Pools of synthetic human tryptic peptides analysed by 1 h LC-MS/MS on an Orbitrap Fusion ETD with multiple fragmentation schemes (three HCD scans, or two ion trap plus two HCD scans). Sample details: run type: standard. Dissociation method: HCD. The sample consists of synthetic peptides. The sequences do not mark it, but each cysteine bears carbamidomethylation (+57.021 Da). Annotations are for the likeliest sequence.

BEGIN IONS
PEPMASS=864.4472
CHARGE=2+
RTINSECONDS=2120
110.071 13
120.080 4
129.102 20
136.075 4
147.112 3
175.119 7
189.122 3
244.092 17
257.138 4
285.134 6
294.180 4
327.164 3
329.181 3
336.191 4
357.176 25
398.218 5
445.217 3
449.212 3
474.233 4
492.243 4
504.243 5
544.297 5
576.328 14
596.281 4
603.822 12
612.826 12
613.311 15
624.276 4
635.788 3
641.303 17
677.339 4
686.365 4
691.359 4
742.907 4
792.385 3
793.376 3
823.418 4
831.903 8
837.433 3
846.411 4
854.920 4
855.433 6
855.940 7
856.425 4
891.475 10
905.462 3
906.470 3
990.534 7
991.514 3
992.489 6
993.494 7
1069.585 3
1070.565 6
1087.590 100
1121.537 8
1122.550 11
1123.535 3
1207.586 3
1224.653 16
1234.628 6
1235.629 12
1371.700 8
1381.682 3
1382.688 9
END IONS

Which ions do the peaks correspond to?
110.071 Imm-H; 120.080 Imm-F; 175.119 y1; 244.092 b2; 257.138 internal FH-CO; 285.134 internal FH; 329.181 a3; 357.176 b3; 398.218 internal LFH; 504.243 b4; 544.297 y9(2+); 576.328 y4; 603.822 y10-H2O(2+); 612.826 y10(2+); 613.311 a5; 624.276 b5-NH3; 641.303 b5; 686.365 y11(2+); 691.359 y5; 742.907 y12(2+); 837.433 b7; 855.433 prec-H2O(2+); 855.940 prec-NH3(2+); 891.475 y7; 990.534 y8; 1069.585 y9-H2O; 1070.565 y9-NH3; 1087.590 y9; 1224.653 y10; 1371.700 y11

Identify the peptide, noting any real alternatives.
NELFHPVSLDCKLR
How sure: very strong, 99%

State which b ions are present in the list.
b2, b3, b4, b5 and b7.

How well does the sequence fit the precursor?
Theoretical m/z = 864.4485, thus error = -1.5 ppm.